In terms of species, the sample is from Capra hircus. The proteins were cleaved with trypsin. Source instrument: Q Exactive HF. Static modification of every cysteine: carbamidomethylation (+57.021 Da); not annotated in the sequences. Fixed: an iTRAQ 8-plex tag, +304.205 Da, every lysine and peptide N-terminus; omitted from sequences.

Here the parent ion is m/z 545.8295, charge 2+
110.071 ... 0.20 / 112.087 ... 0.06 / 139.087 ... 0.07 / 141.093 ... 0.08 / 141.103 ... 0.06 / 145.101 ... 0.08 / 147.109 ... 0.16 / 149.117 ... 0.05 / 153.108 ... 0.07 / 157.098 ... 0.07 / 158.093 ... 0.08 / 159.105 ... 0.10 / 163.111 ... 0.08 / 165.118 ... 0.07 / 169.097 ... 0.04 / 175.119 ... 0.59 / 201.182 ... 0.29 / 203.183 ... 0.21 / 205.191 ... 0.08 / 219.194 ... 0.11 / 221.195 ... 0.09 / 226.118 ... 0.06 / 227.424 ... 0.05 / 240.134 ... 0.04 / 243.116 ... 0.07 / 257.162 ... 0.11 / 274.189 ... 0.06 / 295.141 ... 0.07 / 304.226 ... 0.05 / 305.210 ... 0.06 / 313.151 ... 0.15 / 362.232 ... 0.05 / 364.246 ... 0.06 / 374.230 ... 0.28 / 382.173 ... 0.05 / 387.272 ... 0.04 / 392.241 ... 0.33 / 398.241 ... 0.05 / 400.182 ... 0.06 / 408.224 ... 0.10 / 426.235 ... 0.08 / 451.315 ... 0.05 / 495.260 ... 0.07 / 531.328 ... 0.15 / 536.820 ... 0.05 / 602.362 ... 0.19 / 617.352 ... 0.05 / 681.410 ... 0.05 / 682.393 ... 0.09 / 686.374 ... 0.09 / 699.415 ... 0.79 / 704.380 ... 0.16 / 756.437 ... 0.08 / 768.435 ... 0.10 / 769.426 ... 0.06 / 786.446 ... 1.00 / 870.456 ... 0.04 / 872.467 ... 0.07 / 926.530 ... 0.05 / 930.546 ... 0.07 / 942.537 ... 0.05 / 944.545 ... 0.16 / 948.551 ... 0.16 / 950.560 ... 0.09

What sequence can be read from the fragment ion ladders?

The precursor at m/z 545.8295, charge 2+, has a neutral mass of 1089.644 Da.

y ladder (C-terminus first), start = water + proton (19.018):
y1 175.119: +156.101 = R
y2 274.189: +99.070 = V
y3 387.272: +113.083 = L/I
y5 531.328: +144.056 = a gap that could be G + S
y6 602.362: +71.034 = A
y7 699.415: +97.053 = P
Taking the last y ion from MH+ leaves 391.24 = S with the terminal +304.21

b ions, from the N-terminus, starting at a proton (1.007):
b1 392.241: +391.234 = S with the terminal +304.21
b 617.352: +225.111 = a gap that could be P + Q
b 704.380: +87.028 = S
Last b ion to whole peptide (MH+, less water): 368.26 = a stretch that the mass alone does not identify

The complement of y 531.328 lies 57.02 from b 617.352: G

Calculated mass 1089.645 Da; matched peptide SPAGSIVR. Note that the steps do not separate L from I.

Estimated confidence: high
Fragment assignments:
m/z 112.087: immonium R-NH3
m/z 158.093: y1-NH3
m/z 175.119: y1
m/z 226.118: int PAG
m/z 257.162: y2-NH3
m/z 274.189: y2
m/z 305.210: intact tag
m/z 313.151: int PAGS
m/z 364.246: a1
m/z 387.272: y3
m/z 392.241: b1
m/z 426.235: int PAGSI
m/z 531.328: y5
m/z 536.820: precursor-H2O^2+
m/z 602.362: y6
m/z 617.352: b4
m/z 681.410: y7-H2O
m/z 682.393: y7-NH3
m/z 686.374: b5-H2O
m/z 699.415: y7
m/z 704.380: b5